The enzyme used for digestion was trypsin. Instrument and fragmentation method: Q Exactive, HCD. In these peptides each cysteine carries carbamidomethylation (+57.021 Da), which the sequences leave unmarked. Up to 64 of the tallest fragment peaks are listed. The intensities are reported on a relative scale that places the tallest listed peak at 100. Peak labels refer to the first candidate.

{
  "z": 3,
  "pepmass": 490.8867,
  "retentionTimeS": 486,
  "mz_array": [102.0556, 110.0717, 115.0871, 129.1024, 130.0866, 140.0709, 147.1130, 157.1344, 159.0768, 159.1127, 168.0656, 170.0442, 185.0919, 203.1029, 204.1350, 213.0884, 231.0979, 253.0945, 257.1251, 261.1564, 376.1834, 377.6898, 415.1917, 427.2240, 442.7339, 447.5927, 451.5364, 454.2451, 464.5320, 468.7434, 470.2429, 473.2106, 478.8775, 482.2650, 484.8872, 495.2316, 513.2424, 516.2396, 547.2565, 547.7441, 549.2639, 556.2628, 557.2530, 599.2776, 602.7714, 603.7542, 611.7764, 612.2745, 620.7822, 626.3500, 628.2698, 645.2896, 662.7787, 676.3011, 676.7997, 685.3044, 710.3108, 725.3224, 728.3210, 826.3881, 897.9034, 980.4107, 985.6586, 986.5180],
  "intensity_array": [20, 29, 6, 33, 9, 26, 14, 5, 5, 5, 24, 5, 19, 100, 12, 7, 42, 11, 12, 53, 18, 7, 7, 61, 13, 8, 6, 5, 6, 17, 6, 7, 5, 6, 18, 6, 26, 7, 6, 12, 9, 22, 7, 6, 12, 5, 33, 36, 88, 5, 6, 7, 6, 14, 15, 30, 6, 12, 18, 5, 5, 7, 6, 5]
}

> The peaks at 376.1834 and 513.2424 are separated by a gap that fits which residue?
For a gap of 137.0590, the match is histidine (H), with residue mass 137.0589.

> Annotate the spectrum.
147.11 y1, 204.14 y2, 261.16 y3, 376.18 y4, 513.24 y5, 257.13 y5(2+), 628.27 y6, 725.32 y7, 556.26 y10(2+), 620.78 y11(2+), 685.30 y12(2+), 231.10 b2, 645.29 b5, 662.78 b12(2+), 129.10 y1-H2O, 130.09 y1-NH3, 495.23 y5-H2O, 547.26 y10-H2O(2+), 547.74 y10-NH3(2+), 611.78 y11-H2O(2+), 612.27 y11-NH3(2+), 676.30 y12-H2O(2+), 213.09 b2-H2O, 728.32 b6-H2O, 203.10 a2, 484.89 parent-H2O(3+), 253.09 internal N[Deamidated]H, 415.19 internal EER, 516.24 internal EERT, 102.06 imm E, 110.07 imm H, 676.80 y12-H2O(2+) isotope

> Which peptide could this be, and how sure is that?
TEEERTPN[Deamidated]HDGGK
ID confidence: very high, 99%

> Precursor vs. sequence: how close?
From the calculated m/z, 490.8867, an error of 0.0 ppm follows.